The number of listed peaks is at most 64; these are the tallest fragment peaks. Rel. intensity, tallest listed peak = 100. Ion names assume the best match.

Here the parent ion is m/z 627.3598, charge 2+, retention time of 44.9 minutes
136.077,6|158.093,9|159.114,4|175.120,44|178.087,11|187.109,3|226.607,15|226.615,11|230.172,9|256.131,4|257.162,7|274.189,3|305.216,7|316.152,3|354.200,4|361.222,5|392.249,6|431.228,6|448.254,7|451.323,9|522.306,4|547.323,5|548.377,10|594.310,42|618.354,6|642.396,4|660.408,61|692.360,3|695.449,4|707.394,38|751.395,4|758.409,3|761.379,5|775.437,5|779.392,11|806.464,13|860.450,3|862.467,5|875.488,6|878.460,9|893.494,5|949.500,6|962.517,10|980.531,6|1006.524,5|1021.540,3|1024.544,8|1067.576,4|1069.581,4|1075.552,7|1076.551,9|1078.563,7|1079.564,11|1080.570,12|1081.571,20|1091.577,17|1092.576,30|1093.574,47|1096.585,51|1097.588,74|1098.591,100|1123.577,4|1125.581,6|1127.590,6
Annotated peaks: 158.093 y1-NH3 | 175.120 y1 | 257.162 y2-NH3 | 274.189 y2 | 305.216 tag ion | 316.152 internal SDI | 361.222 y3 | 392.249 b1 | 431.228 y4-NH3 | 448.254 y4 | 547.323 y5 | 594.310 b3 | 618.354 parent-H2O 2+ | 642.396 y6-H2O | 660.408 y6 | 707.394 b4 | 758.409 y7-NH3 | 775.437 y7 | 806.464 b5 | 862.467 y8 | 875.488 b6-H2O | 893.494 b6 | 962.517 b7-H2O | 980.531 b7
Candidate: (tmtpro)-SSDIVSSVR
Reliability: confident, 99%
Mods: a TMTpro tag on the N-terminus
Formula: C46[13C]7H93N13[15N]2O19
Monoisotopic mass: 1252.6948 Da
Cleavages seen: 8 of 8
Species: Mus musculus
Neutral mass: 1252.705 Da
Order not fixed by the main ion series: none

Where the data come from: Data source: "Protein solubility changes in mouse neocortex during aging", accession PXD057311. The sample is from Mus musculus. Sample details: run type: fraction series; material: neocortex; fraction: basic pH fraction 54. The proteins were cleaved with trypsin. Spectra were recorded on Orbitrap Exploris 480 using HCD fragmentation.